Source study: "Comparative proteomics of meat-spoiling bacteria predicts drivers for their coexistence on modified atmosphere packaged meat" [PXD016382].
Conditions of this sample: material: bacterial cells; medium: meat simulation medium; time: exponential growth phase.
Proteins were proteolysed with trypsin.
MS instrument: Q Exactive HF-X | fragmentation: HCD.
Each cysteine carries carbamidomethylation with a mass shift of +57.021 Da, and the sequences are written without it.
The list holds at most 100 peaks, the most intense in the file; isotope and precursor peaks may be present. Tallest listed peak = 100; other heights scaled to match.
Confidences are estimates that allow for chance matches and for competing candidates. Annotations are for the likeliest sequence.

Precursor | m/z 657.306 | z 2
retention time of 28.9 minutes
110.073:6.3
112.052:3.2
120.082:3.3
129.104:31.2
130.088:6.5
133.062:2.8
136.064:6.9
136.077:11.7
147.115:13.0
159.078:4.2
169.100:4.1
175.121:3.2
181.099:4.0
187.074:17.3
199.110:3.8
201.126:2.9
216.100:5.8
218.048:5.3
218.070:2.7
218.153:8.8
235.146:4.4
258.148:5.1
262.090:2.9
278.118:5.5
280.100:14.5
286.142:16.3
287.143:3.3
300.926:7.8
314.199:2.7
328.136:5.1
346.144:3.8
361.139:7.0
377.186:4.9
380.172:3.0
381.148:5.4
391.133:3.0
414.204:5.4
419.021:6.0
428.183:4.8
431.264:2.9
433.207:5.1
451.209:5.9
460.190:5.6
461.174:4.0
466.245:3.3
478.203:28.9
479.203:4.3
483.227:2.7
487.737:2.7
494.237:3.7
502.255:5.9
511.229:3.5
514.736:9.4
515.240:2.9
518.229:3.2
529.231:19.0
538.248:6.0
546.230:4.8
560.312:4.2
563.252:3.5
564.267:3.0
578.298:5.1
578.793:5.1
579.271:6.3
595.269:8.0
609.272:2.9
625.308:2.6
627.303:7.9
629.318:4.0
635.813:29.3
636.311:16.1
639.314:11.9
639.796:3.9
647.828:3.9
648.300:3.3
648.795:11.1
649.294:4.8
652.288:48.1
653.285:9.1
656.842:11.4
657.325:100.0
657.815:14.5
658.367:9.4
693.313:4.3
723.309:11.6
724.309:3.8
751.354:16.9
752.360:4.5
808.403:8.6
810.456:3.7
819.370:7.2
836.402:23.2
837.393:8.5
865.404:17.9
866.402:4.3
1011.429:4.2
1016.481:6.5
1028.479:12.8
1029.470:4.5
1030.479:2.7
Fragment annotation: imm(H) (110.073), imm(Y) (136.077), a2 (159.078), y1 (175.121), b2 (187.074), a3 (258.148), b3 (286.142), b3 M+1 (287.143), int(VYN) (377.186), y8++ (433.207), y9++ (514.736), y9++ M+1 (515.240), y4 (538.248), b5-NH3 (546.230), b5 (563.252), y10++ (564.267), y5 (595.269), precursor-H2O++ (648.300), precursor-NH3++ (648.795), precursor-NH3++ M+1 (649.294), y6 (652.288), y7 (751.354), y7 M+1 (752.360), y8 (865.404), y8 M+1 (866.402), y9-NH3 (1011.429), y9 (1028.479)
Likeliest peptide: GEVYNVGGHN(-17.03)ER
Posterior probability: 70%
Other possibilities: other 30%
Observed mass: 1312.597 Da